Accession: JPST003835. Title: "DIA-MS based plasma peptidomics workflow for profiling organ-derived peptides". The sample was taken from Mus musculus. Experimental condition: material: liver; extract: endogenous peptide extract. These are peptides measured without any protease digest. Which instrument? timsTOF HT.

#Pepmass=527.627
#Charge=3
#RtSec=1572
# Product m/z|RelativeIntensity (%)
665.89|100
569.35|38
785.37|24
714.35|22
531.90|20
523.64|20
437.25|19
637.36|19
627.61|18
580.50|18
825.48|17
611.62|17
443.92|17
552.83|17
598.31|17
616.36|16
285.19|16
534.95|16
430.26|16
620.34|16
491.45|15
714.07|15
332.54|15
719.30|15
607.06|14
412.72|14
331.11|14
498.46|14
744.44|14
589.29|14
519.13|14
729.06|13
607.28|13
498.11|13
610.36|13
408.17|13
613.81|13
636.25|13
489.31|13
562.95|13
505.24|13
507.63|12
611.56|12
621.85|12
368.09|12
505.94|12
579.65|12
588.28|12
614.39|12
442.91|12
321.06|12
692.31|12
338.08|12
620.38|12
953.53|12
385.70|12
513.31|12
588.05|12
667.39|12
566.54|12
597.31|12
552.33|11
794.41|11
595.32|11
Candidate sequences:
- SYVQEKTAGKPILF [90%]
Modifications: none
Calculated mass: 1579.8610 Da
Share of listed intensity explained: 16%
Bond coverage: 6 of 13
Source protein: Ceramide transfer protein (Cert1, Q9EQG9)
Taxon: Mus musculus
Labelled peaks: y12^2+ 665.89 | y11^2+ 616.36 | b5 607.28 | y4 489.31 | y10^2+ 552.33 | b11^2+ 595.32